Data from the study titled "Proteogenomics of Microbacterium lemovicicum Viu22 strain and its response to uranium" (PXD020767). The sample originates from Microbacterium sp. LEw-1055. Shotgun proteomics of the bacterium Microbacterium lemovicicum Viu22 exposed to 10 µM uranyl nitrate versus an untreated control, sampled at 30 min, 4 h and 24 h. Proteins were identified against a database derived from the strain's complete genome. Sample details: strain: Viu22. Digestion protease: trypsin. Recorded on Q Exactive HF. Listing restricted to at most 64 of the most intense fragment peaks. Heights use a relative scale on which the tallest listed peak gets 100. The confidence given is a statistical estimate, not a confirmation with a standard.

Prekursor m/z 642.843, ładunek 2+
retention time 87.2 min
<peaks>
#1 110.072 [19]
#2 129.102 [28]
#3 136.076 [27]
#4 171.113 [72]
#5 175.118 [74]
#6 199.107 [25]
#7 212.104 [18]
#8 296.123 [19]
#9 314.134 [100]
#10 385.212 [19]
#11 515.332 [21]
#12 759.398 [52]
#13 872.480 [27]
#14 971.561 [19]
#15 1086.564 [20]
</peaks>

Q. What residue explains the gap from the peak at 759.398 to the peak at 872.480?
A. gap=113.082; residue=leucine or isoleucine (L/I); residue mass=113.084

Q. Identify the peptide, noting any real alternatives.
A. PTDVLDELAGVR, 99%

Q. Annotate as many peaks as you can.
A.
a2 171.113
y1 175.118
b2 199.107
b3-18 296.123
b3 314.134
y5 515.332
y7 759.398
y8 872.480

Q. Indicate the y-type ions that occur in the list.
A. y1, y5, y7 and y8.

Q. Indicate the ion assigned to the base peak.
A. You are looking at b3 at m/z 314.134, which corresponds to the first 3 residues (PTD), charge 1+.

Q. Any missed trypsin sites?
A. None present.